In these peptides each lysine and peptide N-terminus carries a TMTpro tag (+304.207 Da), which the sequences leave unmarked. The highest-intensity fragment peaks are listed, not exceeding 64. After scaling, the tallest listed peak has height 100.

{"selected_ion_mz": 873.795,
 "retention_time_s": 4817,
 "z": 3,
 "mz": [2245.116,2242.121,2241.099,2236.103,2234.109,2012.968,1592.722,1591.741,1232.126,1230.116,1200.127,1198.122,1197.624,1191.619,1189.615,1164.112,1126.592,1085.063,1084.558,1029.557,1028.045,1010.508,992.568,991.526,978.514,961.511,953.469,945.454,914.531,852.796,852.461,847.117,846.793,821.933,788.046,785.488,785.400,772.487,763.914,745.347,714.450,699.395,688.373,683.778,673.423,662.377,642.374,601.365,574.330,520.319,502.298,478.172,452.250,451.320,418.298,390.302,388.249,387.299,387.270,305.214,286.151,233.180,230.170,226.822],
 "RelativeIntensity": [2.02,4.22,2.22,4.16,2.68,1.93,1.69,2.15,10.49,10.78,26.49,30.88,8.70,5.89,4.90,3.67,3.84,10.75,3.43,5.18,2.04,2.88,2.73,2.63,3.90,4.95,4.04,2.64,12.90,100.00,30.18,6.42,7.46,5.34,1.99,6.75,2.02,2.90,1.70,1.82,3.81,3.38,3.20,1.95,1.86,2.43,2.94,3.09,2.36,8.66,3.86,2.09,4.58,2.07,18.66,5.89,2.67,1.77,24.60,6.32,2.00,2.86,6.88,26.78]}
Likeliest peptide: M[+15.9949]WNYKNEDEALVDVLR
Confidence in the match: 0.99
Mods: oxidation on M1
Species: Bdellovibrio bacteriovorus
Measured neutral mass: 2618.363 Da
Annotation: 305.214: tag ion | 387.270: y3 | 452.250: b1 | 502.298: y4 | 574.330: b2-64 | 601.365: y5 | 688.373: b3-64 | 714.450: y6 | 785.488: y7 | 852.461: precursor-64^3 | 914.531: y8 | 953.469: b10^2 | 991.526: y14^2 | 1029.557: y9

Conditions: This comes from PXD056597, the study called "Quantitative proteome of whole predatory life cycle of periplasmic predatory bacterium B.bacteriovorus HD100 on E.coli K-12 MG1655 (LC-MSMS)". This sample is of Bdellovibrio bacteriovorus HD100 origin. Recorded for this sample: strain: HD100 and K-12 MG1655; material: cell pellet; genotype: wild type; medium: Ca/HEPES buffer. The proteins had been digested by trypsin. Source instrument: Orbitrap Fusion Lumos.